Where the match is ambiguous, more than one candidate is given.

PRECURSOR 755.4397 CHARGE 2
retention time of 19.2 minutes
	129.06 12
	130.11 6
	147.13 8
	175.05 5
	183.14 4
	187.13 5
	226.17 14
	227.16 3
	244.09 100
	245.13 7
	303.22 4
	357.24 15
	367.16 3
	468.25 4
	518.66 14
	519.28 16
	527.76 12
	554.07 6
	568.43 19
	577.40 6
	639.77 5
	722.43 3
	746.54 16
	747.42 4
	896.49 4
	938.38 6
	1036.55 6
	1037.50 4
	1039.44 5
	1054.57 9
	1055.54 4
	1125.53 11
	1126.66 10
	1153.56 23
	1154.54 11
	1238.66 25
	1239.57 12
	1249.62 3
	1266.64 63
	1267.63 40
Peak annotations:
y1	147.13
y2	244.09
y3	357.24
b3	367.16
b4	468.25
b8	896.49
b10	1054.57
b10²⁺	527.76
b11	1153.56
b11²⁺	577.40
b12	1266.64
y1-H2O	129.06
y2-H2O	226.17
b10-H2O	1036.55
b11-H2O²⁺	568.43
b12-NH3	1249.62
a2	183.14
a12	1238.66
y11-H2O or a11	1125.53
precursor-H2O²⁺	746.54
b10+i	1055.54
b11+i	1154.54
b12+i	1267.63
Match: PLRTTVNNGTVLPK [0.99]
Modified residues: none | Precursor mass error: -1.7 ppm | Bonds covered: 7 of 13 | Protein: Echinoderm microtubule-associated protein-like 1 (Eml1, Q05BC3) | Species: Mus musculus | Measured neutral mass: 1508.865 Da | Termini: one end was not made by the enzyme | Order taken from the database: P1-R3, T5-N8, G9-T10

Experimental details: Enzyme used for proteolysis: trypsin. For these measurements the instrument was Orbitrap Fusion and fragmentation was done by HCD. The fragment scans are low resolution (about ±0.5 m/z).